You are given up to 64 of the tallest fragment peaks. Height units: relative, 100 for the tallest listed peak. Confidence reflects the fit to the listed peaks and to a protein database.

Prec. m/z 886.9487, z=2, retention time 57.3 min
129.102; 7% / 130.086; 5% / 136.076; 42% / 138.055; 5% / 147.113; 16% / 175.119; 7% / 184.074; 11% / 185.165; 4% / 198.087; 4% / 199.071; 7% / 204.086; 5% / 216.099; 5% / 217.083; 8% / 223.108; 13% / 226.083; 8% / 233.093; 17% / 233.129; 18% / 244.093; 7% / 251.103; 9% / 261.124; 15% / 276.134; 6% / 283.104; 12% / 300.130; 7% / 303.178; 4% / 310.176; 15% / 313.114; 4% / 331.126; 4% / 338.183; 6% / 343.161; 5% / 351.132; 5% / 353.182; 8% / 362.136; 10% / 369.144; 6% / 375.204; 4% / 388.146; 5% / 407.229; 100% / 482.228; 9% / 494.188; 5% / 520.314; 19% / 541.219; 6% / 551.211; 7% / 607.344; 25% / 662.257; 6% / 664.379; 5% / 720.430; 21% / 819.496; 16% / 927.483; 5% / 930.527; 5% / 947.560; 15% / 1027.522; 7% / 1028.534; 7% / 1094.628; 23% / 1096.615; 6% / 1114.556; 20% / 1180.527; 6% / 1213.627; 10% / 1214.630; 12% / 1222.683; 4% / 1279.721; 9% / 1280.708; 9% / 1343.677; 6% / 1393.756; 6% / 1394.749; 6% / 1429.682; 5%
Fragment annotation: 129.102 y(1)-H2O, 130.086 y(1)-NH3, 136.076 Y immonium, 147.113 y(1), 199.071 int(SE-H2O), 216.099 int(EN-CO), 217.083 int(SE), 223.108 a(2), 226.083 int(EN-H2O), 233.093 b(2)-H2O, 233.129 int(PY-CO), 244.093 int(EN), 251.103 b(2), 261.124 int(PY), 276.134 int(QF), 300.130 int(NGQ), 310.176 y(2), 313.114 int(SEN-H2O), 331.126 int(SEN), 362.136 b(3)-H2O, 375.204 int(FQV), 388.146 int(SENG), 407.229 y(3), 494.188 b(4), 520.314 y(4), 551.211 b(5), 607.344 y(5), 720.430 y(6), 819.496 y(7), 930.527 y(8)-NH3, 947.560 y(8), 1094.628 y(9), 1222.683 y(10), 1393.756 y(12), 1394.749 y(12) 13C
Candidates:
- YSENGQFQVLSLPYK [0.99]
PTMs: none | Molecular formula: C82H121N19O25 | Bond coverage: 13 of 14 | Order not shown by the fragments: Y1-S2

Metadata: The peptides come from proteins digested with trypsin. The fragments were produced by HCD.